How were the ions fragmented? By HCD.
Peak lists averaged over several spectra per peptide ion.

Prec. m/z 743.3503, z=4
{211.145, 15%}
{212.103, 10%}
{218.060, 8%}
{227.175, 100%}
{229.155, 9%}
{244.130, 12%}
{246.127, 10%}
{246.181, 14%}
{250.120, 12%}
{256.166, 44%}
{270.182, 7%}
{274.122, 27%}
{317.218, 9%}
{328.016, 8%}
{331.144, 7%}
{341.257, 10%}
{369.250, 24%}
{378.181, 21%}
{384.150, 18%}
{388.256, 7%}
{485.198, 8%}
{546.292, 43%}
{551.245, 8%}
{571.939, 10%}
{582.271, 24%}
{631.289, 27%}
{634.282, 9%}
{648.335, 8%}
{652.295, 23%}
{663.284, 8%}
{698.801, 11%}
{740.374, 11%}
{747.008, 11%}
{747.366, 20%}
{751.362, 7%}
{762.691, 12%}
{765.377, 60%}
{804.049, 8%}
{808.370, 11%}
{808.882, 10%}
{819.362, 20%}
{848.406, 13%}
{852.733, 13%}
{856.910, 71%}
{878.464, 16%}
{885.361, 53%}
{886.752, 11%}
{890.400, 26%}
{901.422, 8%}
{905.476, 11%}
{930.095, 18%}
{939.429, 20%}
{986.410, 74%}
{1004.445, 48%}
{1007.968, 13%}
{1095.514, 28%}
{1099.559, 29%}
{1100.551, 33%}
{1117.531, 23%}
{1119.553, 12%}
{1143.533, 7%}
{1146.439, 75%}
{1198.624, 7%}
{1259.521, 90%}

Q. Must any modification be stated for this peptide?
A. The answer is no.

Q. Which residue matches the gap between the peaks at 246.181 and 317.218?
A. The peaks are 71.037 apart, matching alanine (A) with residue mass 71.037.

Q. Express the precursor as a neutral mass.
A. 2969.372 Da, found by subtracting 1.00728 from the m/z and multiplying the difference by 4.

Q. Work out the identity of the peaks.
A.
229.155,y2-NH3
246.181,y2
317.218,y3
331.144,internal-ICN
384.150,internal-PNGD
388.256,y4
551.245,b5
634.282,b6-H2O
648.335,y6
652.295,b6
747.366,b7-H2O
751.362,y15++
765.377,b7
848.406,y17-NH3++
856.910,y17++
878.464,b8
905.476,y9
1095.514,b10
1099.559,y11
1100.551,y11 13C
1198.624,y12

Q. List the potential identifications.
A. SGKYDTIICNYPNGDMVGHTGVMEAAVK [secure, 99%]

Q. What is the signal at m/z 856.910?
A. The peak at m/z 856.910 is assigned to y17++, which represents the last 17 residues (PNGDMVGHTGVMEAAVK), charge 2+.